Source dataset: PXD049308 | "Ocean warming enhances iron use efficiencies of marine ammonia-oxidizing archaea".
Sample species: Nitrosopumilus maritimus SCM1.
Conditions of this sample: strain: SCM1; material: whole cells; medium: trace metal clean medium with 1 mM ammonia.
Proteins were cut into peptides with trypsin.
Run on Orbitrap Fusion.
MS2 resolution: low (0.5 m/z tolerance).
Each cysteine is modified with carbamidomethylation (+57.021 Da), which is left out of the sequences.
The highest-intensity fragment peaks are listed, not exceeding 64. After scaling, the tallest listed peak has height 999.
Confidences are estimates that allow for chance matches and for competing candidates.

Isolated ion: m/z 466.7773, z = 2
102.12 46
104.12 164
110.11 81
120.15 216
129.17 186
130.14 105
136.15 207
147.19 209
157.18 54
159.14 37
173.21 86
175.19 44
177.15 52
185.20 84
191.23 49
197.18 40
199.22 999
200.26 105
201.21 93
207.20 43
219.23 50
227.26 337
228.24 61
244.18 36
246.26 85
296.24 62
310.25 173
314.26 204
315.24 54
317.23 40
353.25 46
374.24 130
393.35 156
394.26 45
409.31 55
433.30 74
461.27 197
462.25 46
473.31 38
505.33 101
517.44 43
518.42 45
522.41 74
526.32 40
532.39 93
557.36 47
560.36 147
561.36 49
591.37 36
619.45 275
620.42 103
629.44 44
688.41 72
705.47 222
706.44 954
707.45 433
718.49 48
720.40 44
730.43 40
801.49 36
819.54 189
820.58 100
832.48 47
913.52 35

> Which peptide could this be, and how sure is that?
IISPEFVK (prob. 0.99)

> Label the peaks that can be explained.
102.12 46 ?
104.12 164 ?
110.11 81 ?
120.15 216 immonium F
129.17 186 y1-H2O
130.14 105 ?
136.15 207 ?
147.19 209 y1
157.18 54 ?
159.14 37 ?
173.21 86 ?
175.19 44 ?
177.15 52 ?
185.20 84 ?
191.23 49 ?
197.18 40 ?
199.22 999 a2
200.26 105 ?
201.21 93 ?
207.20 43 ?
219.23 50 ?
227.26 337 b2
228.24 61 ?
244.18 36 ?
246.26 85 y2
296.24 62 b3-H2O
310.25 173 y5(2+)
314.26 204 b3
315.24 54 ?
317.23 40 ?
353.25 46 ?
374.24 130 ?
393.35 156 y3
394.26 45 y3 isotope
409.31 55 ?
433.30 74 ?
461.27 197 ?
462.25 46 ?
473.31 38 ?
505.33 101 y4-NH3
517.44 43 ?
518.42 45 ?
522.41 74 ?
526.32 40 ?
532.39 93 ?
557.36 47 ?
560.36 147 ?
561.36 49 ?
591.37 36 ?
619.45 275 y5
620.42 103 y5 isotope
629.44 44 ?
688.41 72 y6-H2O
705.47 222 ?
706.44 954 y6
707.45 433 y6 isotope
718.49 48 ?
720.40 44 ?
730.43 40 ?
801.49 36 y7-H2O
819.54 189 y7
820.58 100 y7 isotope
832.48 47 ?
913.52 35 ?

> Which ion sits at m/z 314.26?
The signal at m/z 314.26 corresponds to b3, namely the first 3 residues (IIS), charge 1+.

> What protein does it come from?
phosphoribosylglycinamide formyltransferase 1 (Nmar_1114, A9A4N2), residues 83 to 90.